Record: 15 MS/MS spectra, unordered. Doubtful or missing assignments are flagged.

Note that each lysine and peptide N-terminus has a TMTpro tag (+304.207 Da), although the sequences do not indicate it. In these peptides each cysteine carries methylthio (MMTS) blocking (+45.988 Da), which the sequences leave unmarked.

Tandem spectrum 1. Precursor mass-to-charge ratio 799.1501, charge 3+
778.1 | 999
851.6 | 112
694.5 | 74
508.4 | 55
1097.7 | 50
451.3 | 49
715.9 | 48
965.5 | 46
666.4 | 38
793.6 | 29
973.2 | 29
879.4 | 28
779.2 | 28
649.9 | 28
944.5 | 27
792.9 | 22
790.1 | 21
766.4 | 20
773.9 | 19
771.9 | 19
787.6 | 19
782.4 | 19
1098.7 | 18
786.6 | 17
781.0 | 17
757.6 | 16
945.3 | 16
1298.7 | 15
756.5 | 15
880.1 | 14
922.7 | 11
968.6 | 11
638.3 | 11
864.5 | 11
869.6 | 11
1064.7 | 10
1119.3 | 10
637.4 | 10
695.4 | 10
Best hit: LAGPIIVEPHVTAVWGK
Match probability: 0.99
Calculated monoisotopic mass: 2394.4284 Da
Explained peaks:
451.3 → y1
508.4 → y2
649.9 → y9^2+
666.4 → b10^2+
694.5 → y3
695.4 → y3 isotope
715.9 → b11^2+
793.6 → y4
851.6 → b14^2+ or b6-H2O
944.5 → b15^2+
965.5 → y6
973.2 → b16^2+
1097.7 → b8
1098.7 → b8 isotope
1298.7 → y9

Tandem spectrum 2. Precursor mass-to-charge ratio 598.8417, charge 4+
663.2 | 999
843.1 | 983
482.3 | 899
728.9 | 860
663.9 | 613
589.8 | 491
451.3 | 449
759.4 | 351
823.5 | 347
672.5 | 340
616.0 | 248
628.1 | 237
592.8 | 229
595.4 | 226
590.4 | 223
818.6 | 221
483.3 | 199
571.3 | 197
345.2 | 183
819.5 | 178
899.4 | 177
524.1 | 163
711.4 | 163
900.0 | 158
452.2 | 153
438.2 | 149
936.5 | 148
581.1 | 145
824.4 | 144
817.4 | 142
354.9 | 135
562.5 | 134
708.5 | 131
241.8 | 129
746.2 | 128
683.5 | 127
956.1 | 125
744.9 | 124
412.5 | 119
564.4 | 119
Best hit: PRPSQPSSLAMLDLLHVAR
Match probability: 0.99
Calculated monoisotopic mass: 2391.3381 Da
Explained peaks:
241.8 → y4^2+
345.2 → y3
354.9 → y6^2+
482.3 → y4
483.3 → y4 isotope
571.3 → b8^2+
595.4 → y5
628.1 → b9^2+
663.2 → b10^2+
683.5 → b16^3+
708.5 → y6
728.9 → b11^2+
823.5 → y7
824.4 → y7 isotope
843.1 → b13^2+
899.4 → b14^2+
936.5 → y8
956.1 → b15^2+

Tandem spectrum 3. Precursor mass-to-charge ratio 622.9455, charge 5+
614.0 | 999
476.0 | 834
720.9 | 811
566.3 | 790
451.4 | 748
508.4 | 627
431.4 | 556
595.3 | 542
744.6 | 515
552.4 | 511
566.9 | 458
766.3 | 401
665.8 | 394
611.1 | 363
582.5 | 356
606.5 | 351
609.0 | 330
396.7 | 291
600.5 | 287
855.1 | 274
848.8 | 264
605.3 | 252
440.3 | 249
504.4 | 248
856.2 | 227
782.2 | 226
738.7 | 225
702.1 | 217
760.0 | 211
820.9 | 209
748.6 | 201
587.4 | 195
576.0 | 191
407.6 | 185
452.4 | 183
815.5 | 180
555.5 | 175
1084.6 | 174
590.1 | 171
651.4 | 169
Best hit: GLGFSIAGGVGNQHIPGDNSIYVTK with an M+1 precursor
Match probability: 0.90
Calculated monoisotopic mass: 3108.6853 Da
Explained peaks:
451.4 → y1
452.4 → y1 isotope
504.4 → a3 or b8^2+
552.4 → y2
651.4 → y3
702.1 → y17^3+
720.9 → y18^3+
744.6 → y19^3+
748.6 → b5-H2O
766.3 → b5
782.2 → y20^3+
815.5 → y12-H2O^2+

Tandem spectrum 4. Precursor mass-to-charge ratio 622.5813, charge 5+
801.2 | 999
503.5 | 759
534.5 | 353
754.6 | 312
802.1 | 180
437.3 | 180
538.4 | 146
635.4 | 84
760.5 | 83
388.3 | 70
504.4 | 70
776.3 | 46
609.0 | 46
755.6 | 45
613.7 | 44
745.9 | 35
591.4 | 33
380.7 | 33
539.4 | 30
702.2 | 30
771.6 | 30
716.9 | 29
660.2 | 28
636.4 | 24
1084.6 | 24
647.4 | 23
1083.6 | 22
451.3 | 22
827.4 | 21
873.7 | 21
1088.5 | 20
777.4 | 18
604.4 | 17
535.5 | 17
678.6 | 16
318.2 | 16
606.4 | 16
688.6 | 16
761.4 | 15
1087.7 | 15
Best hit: VDQIIMAKPAGGPKPPSGK with an M+1 precursor
Match probability: 0.99
Calculated monoisotopic mass: 3106.8683 Da
Explained peaks:
437.3 → b5^2+
451.3 → y1
534.5 → y11^3+
538.4 → b7^2+
647.4 → b3
660.2 → y7^2+
716.9 → y9^2+
754.6 → b8^2+
760.5 → b4
761.4 → b4 isotope
771.6 → y5-H2O
801.2 → y11^2+
873.7 → b5

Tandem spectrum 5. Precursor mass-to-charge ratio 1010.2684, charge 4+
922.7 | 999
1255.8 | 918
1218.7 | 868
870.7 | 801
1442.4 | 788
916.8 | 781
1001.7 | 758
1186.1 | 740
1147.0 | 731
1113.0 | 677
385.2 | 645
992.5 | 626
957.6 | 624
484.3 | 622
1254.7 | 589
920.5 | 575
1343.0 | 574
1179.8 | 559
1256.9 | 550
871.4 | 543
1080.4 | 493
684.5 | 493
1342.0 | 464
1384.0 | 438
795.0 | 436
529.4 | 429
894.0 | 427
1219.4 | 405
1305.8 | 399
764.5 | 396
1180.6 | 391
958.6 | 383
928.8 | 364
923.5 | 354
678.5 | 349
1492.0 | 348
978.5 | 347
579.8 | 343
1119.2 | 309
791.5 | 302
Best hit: NTAAEEHVAQGDATLEHSTNLDSSPSLSSVTVVPLR with an M+1 precursor
Match probability: 0.90
Calculated monoisotopic mass: 4036.0310 Da
Explained peaks:
385.2 → y3
484.3 → y4
529.4 → b7^2+
678.5 → b10^2+
684.5 → y6
764.5 → b12^2+
791.5 → b5
870.7 → y8
920.5 → b6
928.8 → b24^3+
957.6 → y9
958.6 → y9 isotope
1113.0 → y21^2+
1254.7 → y12
1255.8 → y24^2+
1342.0 → y26^2+ or y13

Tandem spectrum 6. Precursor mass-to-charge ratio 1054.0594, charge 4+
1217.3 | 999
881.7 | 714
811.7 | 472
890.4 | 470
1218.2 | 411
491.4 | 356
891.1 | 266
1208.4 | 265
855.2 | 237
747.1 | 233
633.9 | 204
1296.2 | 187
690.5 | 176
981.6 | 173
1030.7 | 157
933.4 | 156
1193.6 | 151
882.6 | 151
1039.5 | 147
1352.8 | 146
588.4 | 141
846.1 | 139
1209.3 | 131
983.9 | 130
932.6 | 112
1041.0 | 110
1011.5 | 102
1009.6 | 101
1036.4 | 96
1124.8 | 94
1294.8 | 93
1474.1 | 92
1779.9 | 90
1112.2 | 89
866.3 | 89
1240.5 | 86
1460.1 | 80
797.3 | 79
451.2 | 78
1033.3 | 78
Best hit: KEN[+0.9840]GIDIIESAPLEQTNNDNLTYVDEVHK with an M+1 precursor
Match probability: 0.90
Calculated monoisotopic mass: 4211.2055 Da
Explained peaks:
451.2 → y1
491.4 → b3^2+
588.4 → y2
633.9 → b6^2+
690.5 → b7^2+
747.1 → b8^2+
811.7 → b9^2+
855.2 → b10^2+
881.7 → b11-H2O^2+
890.4 → b11^2+
933.4 → y13^2+
981.6 → b3
983.9 → y14^2+
1030.7 → y6
1112.2 → y16^2+
1193.6 → y7
1217.3 → y18^2+
1294.8 → y8
1296.2 → y20^2+
1460.1 → b21^2+
1474.1 → y23^2+
1779.9 → b11

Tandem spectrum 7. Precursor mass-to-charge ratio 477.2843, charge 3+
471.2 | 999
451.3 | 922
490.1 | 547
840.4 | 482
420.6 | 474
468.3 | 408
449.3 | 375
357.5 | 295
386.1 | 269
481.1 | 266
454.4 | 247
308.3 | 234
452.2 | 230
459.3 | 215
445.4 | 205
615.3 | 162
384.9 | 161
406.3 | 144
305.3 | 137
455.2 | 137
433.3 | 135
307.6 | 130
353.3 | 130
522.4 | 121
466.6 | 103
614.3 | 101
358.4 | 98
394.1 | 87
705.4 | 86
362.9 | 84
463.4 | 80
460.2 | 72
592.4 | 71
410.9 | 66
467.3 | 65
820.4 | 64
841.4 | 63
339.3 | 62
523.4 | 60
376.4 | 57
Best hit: TWLDSAK with an M+1 precursor
Match probability: 0.99
Calculated monoisotopic mass: 1427.8270 Da
Explained peaks:
305.3 → y3^2+
362.9 → y4^2+
406.3 → b1
433.3 → y1-H2O
445.4 → b5-H2O^2+
451.3 → y1
452.2 → y1 isotope
454.4 → b5^2+
471.2 → precursor-H2O^3+
490.1 → b6^2+
522.4 → y2
592.4 → b2
705.4 → b3
820.4 → b4

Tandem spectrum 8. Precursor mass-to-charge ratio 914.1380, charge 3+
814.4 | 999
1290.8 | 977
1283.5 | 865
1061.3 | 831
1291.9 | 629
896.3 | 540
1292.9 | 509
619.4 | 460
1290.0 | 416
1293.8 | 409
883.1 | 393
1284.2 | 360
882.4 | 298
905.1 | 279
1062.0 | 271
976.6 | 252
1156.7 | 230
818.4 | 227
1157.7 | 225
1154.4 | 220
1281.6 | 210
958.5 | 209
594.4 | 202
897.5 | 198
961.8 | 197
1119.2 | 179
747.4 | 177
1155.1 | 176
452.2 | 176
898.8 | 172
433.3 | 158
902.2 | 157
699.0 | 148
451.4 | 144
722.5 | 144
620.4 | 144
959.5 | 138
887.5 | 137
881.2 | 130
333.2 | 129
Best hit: QADGAASAPTEEEEEVVKDR with an M+1 precursor
Match probability: 0.90
Calculated monoisotopic mass: 2738.3856 Da
Explained peaks:
433.3 → b1
619.4 → b3
620.4 → b3 isotope
722.5 → y3
747.4 → b5
818.4 → b6
882.4 → y12^2+
887.5 → b7-H2O
958.5 → b8-H2O
961.8 → y14^2+
976.6 → b8
1061.3 → y17^2+
1154.4 → y19^2+
1283.5 → b19^2+

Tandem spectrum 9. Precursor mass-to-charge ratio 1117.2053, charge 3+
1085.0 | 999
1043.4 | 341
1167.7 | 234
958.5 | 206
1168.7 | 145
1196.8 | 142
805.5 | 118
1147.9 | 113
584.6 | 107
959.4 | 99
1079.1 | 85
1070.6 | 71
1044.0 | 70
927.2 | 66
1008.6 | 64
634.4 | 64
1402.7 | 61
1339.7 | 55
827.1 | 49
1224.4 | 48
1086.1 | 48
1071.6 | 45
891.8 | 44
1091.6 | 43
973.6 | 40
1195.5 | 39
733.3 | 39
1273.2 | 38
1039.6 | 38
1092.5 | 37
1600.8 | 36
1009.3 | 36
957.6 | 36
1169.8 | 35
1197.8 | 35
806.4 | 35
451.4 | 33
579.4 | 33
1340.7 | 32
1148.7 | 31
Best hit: FDIYDPFHPTDEAYS[+79.9663]PPPAPEQK
Match probability: 0.90
Next best: FDIYDPFHPTDEAY[+79.9663]SPPPAPEQK (confidence 0.10)
Calculated monoisotopic mass: 3348.5877 Da
Explained peaks under the best match:
451.4 → y1
579.4 → y2
584.6 → y8^2+
805.5 → y4
806.4 → y4 isotope
827.1 → b11^2+
927.2 → b13^2+
958.5 → b5
959.4 → b5 isotope
973.6 → y6
1008.6 → b14^2+
1043.4 → b15-H3PO4^2+
1070.6 → y7
1071.6 → y7 isotope
1085.0 → precursor-H3PO4^3+
1091.6 → b16-H3PO4^2+
1147.9 → y17^2+ or y18-H3PO4^2+
1167.7 → y8
1168.7 → y8 isotope
1196.8 → y18^2+
1224.4 → b19-H3PO4^2+
1339.7 → b8
1340.7 → b8 isotope

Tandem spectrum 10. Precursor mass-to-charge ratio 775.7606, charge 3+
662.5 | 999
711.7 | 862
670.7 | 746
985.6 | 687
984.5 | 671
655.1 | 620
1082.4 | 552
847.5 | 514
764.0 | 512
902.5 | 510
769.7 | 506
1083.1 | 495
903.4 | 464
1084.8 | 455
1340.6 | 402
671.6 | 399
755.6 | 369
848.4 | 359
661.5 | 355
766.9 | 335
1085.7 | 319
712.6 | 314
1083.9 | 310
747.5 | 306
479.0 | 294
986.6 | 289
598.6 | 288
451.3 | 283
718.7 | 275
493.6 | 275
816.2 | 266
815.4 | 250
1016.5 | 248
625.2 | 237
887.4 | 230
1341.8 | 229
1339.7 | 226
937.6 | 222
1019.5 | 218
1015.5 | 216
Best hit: MLLNAHPNLLSCNTK with an M+2 precursor
Match probability: 0.90
Next best: MLLNAHPN[+0.9840]LLSCNTK with an M+1 precursor (confidence 0.05); MLLN[+0.9840]AHPNLLSCNTK with an M+1 precursor (confidence 0.05)
Calculated monoisotopic mass: 2322.2507 Da
Explained peaks under the best match:
451.3 → y1
598.6 → b8^2+
655.1 → b9^2+
662.5 → b3
670.7 → y9^2+
711.7 → b10^2+
815.4 → y4
847.5 → b5
848.4 → b5 isotope
902.5 → y5
984.5 → b6
1015.5 → y6
1339.7 → y9

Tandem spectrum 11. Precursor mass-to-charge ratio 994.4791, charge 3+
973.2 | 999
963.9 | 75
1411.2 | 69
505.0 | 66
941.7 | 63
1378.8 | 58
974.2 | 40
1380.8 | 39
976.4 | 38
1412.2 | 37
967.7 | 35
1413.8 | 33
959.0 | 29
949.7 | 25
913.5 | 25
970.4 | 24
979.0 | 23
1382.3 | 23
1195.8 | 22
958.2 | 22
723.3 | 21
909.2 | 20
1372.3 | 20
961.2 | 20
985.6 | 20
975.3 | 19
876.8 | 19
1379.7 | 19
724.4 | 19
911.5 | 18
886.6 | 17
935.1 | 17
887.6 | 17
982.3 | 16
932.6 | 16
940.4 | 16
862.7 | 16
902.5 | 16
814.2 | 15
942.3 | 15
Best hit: M[+15.9949]YLQQDELEEEEDERGPTPPVR with an M+1 precursor
Match probability: 0.60
Explained peaks:
505.0 → y9^2+
723.3 → y7
941.7 → y16^2+

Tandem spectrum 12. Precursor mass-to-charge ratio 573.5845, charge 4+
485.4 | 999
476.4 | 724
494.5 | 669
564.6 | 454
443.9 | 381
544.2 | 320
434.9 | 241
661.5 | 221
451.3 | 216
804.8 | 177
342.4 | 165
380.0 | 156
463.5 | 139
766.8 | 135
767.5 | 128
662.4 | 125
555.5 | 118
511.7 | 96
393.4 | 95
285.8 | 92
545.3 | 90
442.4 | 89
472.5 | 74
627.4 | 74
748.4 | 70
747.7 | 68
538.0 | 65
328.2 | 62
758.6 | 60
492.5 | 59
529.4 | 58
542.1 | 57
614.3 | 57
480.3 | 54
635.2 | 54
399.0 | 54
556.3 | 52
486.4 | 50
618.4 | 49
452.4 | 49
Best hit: HQLLGDLHQEGPPLK with an M+1 precursor
Match probability: 0.95
Calculated monoisotopic mass: 2289.3090 Da
Explained peaks:
285.8 → b2^2+
342.4 → b3^2+
380.0 → y4^2+
399.0 → b4^2+
442.4 → b1
451.3 → y1
452.4 → y1 isotope
511.7 → b11^3+
544.2 → b12^3+
564.6 → y2
661.5 → y3
662.4 → y3 isotope
758.6 → y4
766.8 → b11^2+
804.8 → y12^2+

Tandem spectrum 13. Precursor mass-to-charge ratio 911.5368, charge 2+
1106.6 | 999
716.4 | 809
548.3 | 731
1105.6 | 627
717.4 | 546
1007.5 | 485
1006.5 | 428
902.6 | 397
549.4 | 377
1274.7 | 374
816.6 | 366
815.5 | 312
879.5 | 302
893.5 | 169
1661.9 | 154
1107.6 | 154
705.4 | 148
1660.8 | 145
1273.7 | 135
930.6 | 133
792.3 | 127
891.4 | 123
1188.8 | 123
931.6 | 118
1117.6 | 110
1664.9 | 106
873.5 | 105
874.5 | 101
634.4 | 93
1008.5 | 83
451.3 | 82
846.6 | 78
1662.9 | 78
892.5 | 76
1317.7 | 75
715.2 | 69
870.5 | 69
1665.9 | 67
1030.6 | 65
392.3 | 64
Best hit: SIEASVDVPAPK with an M+1 precursor
Match probability: 0.99
Calculated monoisotopic mass: 1820.0541 Da
Explained peaks:
392.3 → b1
451.3 → y1
548.3 → y2
634.4 → b3
705.4 → b4
715.2 → y11^2+
716.4 → y4
792.3 → b5
815.5 → y5
873.5 → b6-H2O
891.4 → b6
892.5 → b6 isotope
930.6 → y6
1006.5 → b7
1105.6 → b8
1273.7 → b10

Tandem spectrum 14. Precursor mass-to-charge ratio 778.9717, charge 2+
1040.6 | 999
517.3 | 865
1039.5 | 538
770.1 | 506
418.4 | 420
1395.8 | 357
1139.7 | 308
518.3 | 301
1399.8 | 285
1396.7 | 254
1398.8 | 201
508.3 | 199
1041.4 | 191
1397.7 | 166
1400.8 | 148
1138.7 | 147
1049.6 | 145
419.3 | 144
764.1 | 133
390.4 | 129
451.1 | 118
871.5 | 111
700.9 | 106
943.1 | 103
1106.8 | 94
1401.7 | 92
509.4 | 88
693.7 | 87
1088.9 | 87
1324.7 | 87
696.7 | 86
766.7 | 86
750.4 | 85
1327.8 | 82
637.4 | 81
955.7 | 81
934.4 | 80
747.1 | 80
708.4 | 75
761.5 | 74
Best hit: IVPYAAEGK with an M+1 precursor
Match probability: 0.99
Calculated monoisotopic mass: 1554.9267 Da
Explained peaks:
390.4 → y5^2+ or a1
418.4 → b1
419.3 → b1 isotope
451.1 → y1
508.3 → y2
509.4 → y2 isotope
517.3 → b2
518.3 → b2 isotope
637.4 → y3
708.4 → y4
761.5 → y5-H2O
1039.5 → y7
1138.7 → y8

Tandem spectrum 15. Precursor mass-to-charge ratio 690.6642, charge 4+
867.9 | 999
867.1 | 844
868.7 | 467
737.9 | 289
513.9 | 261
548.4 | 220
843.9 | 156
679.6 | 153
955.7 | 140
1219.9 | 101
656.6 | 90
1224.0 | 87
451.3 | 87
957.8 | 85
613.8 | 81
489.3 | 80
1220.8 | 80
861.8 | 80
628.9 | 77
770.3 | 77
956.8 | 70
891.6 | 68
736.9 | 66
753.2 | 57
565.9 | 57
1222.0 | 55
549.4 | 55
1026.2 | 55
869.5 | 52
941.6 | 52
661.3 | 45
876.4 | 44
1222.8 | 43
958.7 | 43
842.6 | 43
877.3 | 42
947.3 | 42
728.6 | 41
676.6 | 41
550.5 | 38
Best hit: STTKPMFTFKEPK with an M+1 precursor
Match probability: 0.99
Calculated monoisotopic mass: 2757.6245 Da
Explained peaks:
451.3 → y1
513.9 → b4^2+
548.4 → y2
549.4 → y2 isotope
628.9 → y5^2+
679.6 → y6^2+
737.9 → b11^3+
753.2 → y7^2+
867.1 → y9^2+

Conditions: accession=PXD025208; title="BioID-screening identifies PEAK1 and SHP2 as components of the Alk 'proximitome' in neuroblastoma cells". This sample is of Homo sapiens origin. Recorded for this sample: strain: neuroblastoma cell line expressing inducible ALK-BirA*; material: cells; extract: streptavidin pull-down of biotinylated proteins. Proteins were digested with trypsin. The measurements used Orbitrap Fusion Lumos as the mass spectrometer and CID for fragmentation. Fragment tolerance: 0.5 m/z.